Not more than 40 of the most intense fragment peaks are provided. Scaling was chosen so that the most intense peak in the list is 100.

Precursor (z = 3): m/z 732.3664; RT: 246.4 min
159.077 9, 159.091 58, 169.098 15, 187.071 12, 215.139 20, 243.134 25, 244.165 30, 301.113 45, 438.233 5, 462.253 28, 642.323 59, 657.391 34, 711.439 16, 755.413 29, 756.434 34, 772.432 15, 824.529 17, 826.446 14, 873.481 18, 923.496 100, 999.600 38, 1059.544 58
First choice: LEWSVLDWNEPAIGFYQK (90%)
Mods: none | Calculated mass: 2194.0735 Da | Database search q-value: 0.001 | Taxon: Pseudomonas putida
Peak assignments: 159.09 is W immonium, 169.10 is internal PA, 215.14 is a2+, 243.13 is b2+, 438.23 is y3+, 462.25 is y8++, 642.32 is y5+, 755.41 is y6+, 826.45 is y7+, 923.50 is y8+

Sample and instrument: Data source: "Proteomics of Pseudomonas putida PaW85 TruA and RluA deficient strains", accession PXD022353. Sampled organism(s): Pseudomonas putida KT2440. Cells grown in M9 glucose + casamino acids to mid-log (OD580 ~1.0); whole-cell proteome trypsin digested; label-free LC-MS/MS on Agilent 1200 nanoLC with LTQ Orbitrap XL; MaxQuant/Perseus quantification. Digestion was done with trypsin. Measured on LTQ Orbitrap XL.